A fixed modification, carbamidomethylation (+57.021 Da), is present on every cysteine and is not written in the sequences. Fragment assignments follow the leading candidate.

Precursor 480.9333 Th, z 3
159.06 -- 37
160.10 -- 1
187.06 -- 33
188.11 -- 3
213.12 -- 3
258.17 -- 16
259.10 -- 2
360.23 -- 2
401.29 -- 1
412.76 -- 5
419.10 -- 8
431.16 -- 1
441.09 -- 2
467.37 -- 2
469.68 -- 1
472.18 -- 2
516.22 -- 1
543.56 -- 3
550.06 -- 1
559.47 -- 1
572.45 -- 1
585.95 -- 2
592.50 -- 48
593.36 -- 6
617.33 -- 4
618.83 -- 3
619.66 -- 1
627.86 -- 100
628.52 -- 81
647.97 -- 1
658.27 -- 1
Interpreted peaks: 159.06 is a(2); 187.06 is b(2); 258.17 is b(3); 412.76 is y(8)++; 419.10 is y(12)+++; 472.18 is y(5)-NH3; 592.50 is y(11)++; 617.33 is b(6); 618.83 is y(12)-H2O++; 627.86 is y(12)++
Possible identities:
#1 SVAPFDVHVLATGK	highly likely, 90%
Elemental formula: C66H105N17O19; Mass error: +0.6 ppm; Explained intensity: 68%; Bonds covered: 3 of 13; Neutral mass: 1439.778 Da

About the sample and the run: This sample is of Cutibacterium granulosum DSM 20700 origin. Protein cleavage by trypsin. The peptide ions were fragmented by CID; the mass spectrometer was Orbitrap Fusion Lumos. Fragments were measured at unit resolution, so match them within 0.5 m/z.